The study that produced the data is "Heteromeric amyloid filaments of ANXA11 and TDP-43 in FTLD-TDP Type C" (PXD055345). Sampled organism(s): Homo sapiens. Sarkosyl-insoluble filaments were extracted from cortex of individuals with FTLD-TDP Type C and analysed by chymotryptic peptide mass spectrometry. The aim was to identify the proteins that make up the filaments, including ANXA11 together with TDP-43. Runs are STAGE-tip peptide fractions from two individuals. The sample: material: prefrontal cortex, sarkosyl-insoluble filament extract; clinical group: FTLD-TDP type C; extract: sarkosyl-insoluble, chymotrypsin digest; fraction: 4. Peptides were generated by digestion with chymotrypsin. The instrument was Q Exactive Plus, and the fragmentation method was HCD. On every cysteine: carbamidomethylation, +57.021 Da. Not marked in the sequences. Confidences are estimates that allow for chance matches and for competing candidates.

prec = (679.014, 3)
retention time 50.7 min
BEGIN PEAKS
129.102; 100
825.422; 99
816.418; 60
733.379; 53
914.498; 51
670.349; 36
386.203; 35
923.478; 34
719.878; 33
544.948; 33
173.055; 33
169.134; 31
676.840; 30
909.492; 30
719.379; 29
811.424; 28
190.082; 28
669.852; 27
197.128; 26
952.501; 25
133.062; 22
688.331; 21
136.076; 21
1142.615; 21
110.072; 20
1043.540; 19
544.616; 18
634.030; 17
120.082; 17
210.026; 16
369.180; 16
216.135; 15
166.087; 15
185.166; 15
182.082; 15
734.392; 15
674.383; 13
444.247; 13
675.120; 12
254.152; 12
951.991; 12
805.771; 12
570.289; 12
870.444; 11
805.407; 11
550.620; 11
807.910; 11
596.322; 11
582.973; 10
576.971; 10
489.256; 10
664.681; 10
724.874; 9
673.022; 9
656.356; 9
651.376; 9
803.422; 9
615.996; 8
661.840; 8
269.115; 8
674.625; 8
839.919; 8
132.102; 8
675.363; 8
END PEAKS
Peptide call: SRSIEDLHRGSNLPSPVGN [fairly high, 90%]
Monoisotopic mass: 2034.0243 Da
Cleavages seen: 7 of 18
Source protein: Formin-like protein 2 (FMNL2, Q96PY5)
Protein positions: 169-187
Protein's organism: Homo sapiens
Cleavage: one end was not made by the enzyme
Ions assigned:
| m/z | ion |
|---|---|
| 110.072 | immonium H |
| 133.062 | y1+ |
| 166.087 | b3++ |
| 173.055 | y2-NH3+ |
| 190.082 | y2+ |
| 254.152 | int. PVG |
| 369.180 | y4-NH3+ |
| 386.203 | y4+ |
| 570.289 | y6+ |
| 676.840 | b12++ |
| 688.331 | b6+ |
| 724.874 | b13-NH3++ |
| 733.379 | b13++ |
| 816.418 | b15-H2O++ |
| 825.422 | b15++ |
| 923.478 | b17++ |
| 951.991 | b18++ |